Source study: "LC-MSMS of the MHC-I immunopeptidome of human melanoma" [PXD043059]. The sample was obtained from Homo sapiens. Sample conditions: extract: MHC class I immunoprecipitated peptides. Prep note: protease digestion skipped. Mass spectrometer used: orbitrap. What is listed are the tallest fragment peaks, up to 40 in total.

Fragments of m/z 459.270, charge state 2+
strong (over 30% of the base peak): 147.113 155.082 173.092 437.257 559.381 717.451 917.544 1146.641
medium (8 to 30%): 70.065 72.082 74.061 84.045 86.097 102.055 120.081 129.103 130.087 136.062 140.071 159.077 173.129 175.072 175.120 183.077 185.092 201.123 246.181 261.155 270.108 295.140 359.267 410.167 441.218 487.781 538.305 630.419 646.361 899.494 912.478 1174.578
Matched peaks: 72.08 imm V | 84.05 imm E-H2O | 86.10 imm L/I | 102.06 a1 | 129.10 y1-H2O | 130.09 y1-NH3 | 147.11 y1 | 173.09 a2 | 183.08 b2-H2O | 246.18 y2 | 270.11 b3-H2O | 359.27 y3 | 559.38 y5 | 630.42 y6 | 717.45 y7
Leading candidate: EASASIIVK
How sure: high
PTMs: none
Formula: C40H72N10O14
Calculated mass: 916.5229 Da
Explained intensity: 39%
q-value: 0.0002
Organism: Homo sapiens
Order not shown by the fragments: E1-A2, S5-I6